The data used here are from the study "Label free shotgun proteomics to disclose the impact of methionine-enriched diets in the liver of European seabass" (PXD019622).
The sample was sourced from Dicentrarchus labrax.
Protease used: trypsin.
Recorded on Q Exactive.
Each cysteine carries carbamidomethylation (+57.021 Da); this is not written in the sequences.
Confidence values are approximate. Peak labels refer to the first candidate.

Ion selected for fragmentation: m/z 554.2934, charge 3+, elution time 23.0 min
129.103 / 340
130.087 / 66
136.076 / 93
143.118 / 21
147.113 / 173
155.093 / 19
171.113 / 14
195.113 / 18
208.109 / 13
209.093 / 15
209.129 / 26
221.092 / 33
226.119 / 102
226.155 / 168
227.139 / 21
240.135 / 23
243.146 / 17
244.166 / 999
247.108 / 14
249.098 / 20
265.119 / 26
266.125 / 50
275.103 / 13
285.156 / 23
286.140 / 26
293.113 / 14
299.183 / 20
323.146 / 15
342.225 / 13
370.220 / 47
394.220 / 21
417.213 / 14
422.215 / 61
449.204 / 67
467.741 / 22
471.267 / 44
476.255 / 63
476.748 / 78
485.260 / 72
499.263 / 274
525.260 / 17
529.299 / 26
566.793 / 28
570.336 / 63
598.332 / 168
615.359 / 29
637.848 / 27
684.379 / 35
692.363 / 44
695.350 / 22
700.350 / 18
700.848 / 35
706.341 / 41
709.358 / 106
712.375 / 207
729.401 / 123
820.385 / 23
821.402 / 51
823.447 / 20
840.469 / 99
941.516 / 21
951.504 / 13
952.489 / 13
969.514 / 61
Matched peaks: 147.113 y1, 244.166 y2, 529.299 y5, 692.363 y6, 821.402 y7, 299.183 b3, 370.220 b4, 499.263 b5, 598.332 b6, 712.375 b7, 840.469 b8, 969.514 b9, 485.260 b9++, 566.793 b10++, 709.358 b13++, 129.103 y1-H2O, 130.087 y1-NH3, 226.155 y2-H2O, 227.139 y2-NH3, 695.350 b7-NH3, 823.447 b8-NH3, 951.504 b9-H2O, 952.489 b9-NH3, 476.255 b9-H2O++, 476.748 b9-NH3++, 700.350 b13-H2O++, 700.848 b13-NH3++, 342.225 a4, 471.267 a5, 570.336 a6, 684.379 a7, 941.516 a9, 143.118 internal-GL-CO, 171.113 internal-GL, 221.092 internal-YG, 243.146 internal-NK, 265.119 internal-EY-CO, 275.103 internal-EY-H2O, 286.140 internal-GLD, 293.113 internal-EY, 449.204 internal-YGLD, 136.076 imm. Y
Candidate: RAAAEVNKEYGLDPK
Posterior probability: 99%
Modifications: none; Chemical formula: C72H117N21O24; Calculated mass: 1659.8580 Da; From protein: Fumarate hydratase, mitochondrial (fh, A0A8P4K5Y6); Stretches of unproven order: R1-A3, G11-D13